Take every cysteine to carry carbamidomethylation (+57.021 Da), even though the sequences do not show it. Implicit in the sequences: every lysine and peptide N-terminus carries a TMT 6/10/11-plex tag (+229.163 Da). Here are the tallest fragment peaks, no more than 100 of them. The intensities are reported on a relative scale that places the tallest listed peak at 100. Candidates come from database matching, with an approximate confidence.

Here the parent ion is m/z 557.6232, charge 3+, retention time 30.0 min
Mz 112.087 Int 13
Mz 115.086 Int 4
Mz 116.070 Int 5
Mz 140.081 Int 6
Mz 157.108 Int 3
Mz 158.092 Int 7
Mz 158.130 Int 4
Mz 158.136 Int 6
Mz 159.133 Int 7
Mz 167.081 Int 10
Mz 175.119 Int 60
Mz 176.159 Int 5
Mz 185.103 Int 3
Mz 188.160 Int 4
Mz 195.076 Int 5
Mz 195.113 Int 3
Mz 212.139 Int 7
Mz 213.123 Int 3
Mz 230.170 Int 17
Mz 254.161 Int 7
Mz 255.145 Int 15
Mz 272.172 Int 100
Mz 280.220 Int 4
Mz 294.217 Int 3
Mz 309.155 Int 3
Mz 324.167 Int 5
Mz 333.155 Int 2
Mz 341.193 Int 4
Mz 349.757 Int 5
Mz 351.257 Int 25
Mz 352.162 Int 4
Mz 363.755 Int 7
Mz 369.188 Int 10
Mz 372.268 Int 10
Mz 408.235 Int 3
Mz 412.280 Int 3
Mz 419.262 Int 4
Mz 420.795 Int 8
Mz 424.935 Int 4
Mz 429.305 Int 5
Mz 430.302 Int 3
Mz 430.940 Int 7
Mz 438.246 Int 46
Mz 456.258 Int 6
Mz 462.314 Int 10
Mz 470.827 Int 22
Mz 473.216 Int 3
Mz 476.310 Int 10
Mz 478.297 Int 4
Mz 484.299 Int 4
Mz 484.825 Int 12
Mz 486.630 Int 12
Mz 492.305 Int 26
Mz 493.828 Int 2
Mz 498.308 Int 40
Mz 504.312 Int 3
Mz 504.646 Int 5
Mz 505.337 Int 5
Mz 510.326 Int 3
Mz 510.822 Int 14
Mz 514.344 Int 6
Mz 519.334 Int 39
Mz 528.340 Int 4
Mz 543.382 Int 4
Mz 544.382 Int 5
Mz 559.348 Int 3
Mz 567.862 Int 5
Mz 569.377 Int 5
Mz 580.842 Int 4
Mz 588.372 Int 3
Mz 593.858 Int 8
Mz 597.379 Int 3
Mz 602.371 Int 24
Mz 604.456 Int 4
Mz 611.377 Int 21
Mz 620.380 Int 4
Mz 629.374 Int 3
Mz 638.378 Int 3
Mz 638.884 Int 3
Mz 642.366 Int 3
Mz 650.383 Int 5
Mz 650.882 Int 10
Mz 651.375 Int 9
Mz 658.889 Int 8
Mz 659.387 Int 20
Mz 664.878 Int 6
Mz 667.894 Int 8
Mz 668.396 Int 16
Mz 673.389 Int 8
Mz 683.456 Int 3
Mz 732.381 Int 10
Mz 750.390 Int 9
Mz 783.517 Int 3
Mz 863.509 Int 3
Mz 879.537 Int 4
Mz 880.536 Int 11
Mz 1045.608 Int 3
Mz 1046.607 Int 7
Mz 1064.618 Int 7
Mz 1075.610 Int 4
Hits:
  KRPQS(ph)PS(ph)PR	99%
Elemental formula: C60[13C]8H119N19[15N]2O23P2
Theoretical neutral mass: 1669.8472 Da
Species: Homo sapiens
Stretches of unproven order: S5-S7
Matched peaks:
112.087,imm(R-17)
157.108,y1-18
158.092,y1-17
175.119,y1
230.170,cleaved tag
254.161,y2-18
255.145,y2-17
272.172,y2
294.217,b1^2
341.193,y3-98
363.755,b2-17^2
372.268,b2^2
412.280,b3-17^2
420.795,b3^2
438.246,y4-98
476.310,b4-17^2
484.825,b4^2
519.334,b5-98^2
567.862,b6-98^2

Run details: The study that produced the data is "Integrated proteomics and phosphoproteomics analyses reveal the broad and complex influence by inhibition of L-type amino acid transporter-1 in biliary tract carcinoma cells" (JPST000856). This sample is of Homo sapiens origin. Sample details: strain: KKU-100; material: biliary tract cancer cells; extract: IMAC phosphopeptide enrichment. Proteins were digested with trypsin. Measured on Q Exactive.